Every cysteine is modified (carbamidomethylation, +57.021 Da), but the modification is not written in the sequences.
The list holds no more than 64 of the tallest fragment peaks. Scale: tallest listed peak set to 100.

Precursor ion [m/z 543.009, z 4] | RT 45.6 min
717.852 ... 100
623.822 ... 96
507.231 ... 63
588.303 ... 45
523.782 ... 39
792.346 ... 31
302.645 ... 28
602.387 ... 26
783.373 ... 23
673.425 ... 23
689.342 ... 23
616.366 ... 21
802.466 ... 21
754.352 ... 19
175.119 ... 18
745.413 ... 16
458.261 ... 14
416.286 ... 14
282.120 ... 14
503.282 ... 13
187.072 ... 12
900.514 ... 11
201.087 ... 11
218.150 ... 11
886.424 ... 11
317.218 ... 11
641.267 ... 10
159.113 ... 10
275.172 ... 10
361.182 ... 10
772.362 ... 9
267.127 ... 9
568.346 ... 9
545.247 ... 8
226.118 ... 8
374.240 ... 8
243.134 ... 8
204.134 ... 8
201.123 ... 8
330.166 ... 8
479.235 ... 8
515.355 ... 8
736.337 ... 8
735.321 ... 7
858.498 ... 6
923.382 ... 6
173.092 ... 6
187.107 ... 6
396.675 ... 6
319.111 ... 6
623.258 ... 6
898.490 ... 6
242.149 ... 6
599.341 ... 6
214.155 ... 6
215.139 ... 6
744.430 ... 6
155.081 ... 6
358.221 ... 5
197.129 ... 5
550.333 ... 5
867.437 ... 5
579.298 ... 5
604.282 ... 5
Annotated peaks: 155.081 [int PG]; 175.119 [y(1)]; 226.118 [int PGA]; 282.120 [b(3)]; 302.645 [b(7)++]; 358.221 [y(5)++]; 396.675 [b(9)++]; 458.261 [y(7)++]; 479.235 [a(6)]; 507.231 [b(6)]; 523.782 [y(8)++]; 579.298 [y(9)-H2O++]; 588.303 [y(9)++]; 599.341 [y(4)-NH3]; 604.282 [b(7)]; 616.366 [y(4)]; 623.822 [y(10)++]; 689.342 [y(11)++]; 717.852 [y(12)++]; 735.321 [b(8)]; 783.373 [y(13)++]; 792.346 [b(9)]; 898.490 [y(7)-NH3]; 923.382 [b(10)]
Assignment: SGHPGAPMGMAEMAEVVWRR
Probability correct: 0.99
Chemical formula: C92H145N29O26S3
Theoretical neutral mass: 2168.0078 Da
Share of listed intensity explained: 59%
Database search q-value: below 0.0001
Measured neutral mass: 2168.007 Da
Likely co-fragmented peptide: EAFHSSILELEVAGK (3+), giving 201.087 [b(2)]; 204.134 [y(2)]; 275.172 [y(3)]; 374.240 [y(4)]; 503.282 [y(5)]; 745.413 [y(7)]; 772.362 [b(7)]; 858.498 [y(8)]

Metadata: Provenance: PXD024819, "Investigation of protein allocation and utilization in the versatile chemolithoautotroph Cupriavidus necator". The analysed material came from Cupriavidus necator H16. Conditions of this sample: strain: H16 (DSM 428); genome: GCA_000009285.2; material: whole cells; setting: chemostat steady state; medium: minimal medium, ammonium limitation (fructose carbon source); dilution rate: 0.20 per hour. Proteins were proteolysed with trypsin. The peptide ions were fragmented by HCD; the mass spectrometer was Q Exactive HF.